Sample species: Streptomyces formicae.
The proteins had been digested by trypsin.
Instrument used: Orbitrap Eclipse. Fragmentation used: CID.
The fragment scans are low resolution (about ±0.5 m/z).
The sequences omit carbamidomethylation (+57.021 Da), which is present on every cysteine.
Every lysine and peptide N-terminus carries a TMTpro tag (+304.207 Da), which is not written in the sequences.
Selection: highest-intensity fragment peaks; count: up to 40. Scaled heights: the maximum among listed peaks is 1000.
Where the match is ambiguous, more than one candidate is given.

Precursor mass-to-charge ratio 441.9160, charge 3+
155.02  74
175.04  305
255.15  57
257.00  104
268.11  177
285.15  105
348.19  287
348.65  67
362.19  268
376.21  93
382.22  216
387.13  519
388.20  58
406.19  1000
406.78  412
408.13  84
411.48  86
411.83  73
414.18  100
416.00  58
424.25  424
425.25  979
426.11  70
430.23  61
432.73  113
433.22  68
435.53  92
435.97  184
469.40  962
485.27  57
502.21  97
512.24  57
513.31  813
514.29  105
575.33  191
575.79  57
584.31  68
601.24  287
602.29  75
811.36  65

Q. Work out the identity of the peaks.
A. 175.04 is y1+, 387.13 is y3+, 502.21 is y4+, 601.24 is y5+, 811.36 is y7+, 406.19 is y7++, 376.21 is b1+, 513.31 is b2+, 257.00 is b2++, 362.19 is b4++, 411.83 is b5++, 469.40 is b6++, 575.33 is b8++, 584.31 is y5-NH3+, 348.65 is y6-H2O++, 348.19 is a1+, 485.27 is a2+, 435.97 is precursor-H2O+++, 388.20 is y3+ isotope, 514.29 is b2+ isotope, 602.29 is y5+ isotope

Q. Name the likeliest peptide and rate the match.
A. AHPLVDPDR (confident)